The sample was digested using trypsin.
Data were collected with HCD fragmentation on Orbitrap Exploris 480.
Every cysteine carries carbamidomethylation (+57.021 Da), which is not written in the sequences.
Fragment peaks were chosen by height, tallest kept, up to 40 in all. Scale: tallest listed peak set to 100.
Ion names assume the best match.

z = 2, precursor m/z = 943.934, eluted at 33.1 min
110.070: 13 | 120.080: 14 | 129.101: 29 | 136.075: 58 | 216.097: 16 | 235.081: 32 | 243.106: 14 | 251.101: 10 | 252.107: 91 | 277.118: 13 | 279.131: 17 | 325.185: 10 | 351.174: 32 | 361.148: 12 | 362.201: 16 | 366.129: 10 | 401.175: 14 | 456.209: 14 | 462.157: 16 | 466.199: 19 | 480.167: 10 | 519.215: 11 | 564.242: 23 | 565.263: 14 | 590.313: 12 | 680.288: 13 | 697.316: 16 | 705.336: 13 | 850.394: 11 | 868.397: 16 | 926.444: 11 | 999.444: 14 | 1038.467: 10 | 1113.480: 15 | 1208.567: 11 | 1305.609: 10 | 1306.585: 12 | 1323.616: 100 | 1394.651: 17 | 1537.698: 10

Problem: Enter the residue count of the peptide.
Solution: It has 16 residues.

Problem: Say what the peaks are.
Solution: y3 +NTK 362.201; y5 +EV 590.313; y6 +D 705.336; y7 +Y 868.397; y8 +M 999.444; y9 +N 1113.480; y11 +PL 1323.616; y12 +A 1394.651; b2 +YS 251.101; b5 +QNA 564.242; y1-H2O 129.101; y7-H2O 850.394; y11-H2O 1305.609; y11-NH3 1306.585; b3-H2O 361.148; int SQ 216.097; int QN 243.106; int PLN 325.185; int SQNA 401.175; immonium Y 136.075

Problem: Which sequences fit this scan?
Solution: YSQNAPLNMYDEVNTK
How sure: confident, 99%

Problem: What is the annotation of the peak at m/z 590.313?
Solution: For m/z 590.313, the assignment is y5: the last 5 residues (EVNTK), charge 1+.

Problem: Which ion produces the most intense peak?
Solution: m/z 1323.616 corresponds to y11, i.e. the last 11 residues (PLNMYDEVNTK), charge 1+.